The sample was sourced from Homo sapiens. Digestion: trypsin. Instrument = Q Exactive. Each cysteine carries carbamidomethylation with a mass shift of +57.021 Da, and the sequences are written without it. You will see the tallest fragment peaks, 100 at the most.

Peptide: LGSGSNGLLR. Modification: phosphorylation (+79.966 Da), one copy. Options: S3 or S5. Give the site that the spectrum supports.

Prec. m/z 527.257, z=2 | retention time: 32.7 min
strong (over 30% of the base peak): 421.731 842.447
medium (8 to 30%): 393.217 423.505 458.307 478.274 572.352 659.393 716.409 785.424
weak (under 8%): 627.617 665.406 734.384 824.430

Result: site S3, LGS(+79.97)GSNGLLR. The fragment evidence, y6 at 659.393 and y7 at 716.409, agrees with S3 but not with S5.

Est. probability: 0.99
Fragment matches: 393.217 y8-H3PO4++; 421.731 y9-H3PO4++; 458.307 y4; 478.274 precursor-H3PO4++; 572.352 y5; 659.393 y6; 716.409 y7; 785.424 y8-H3PO4; 842.447 y9-H3PO4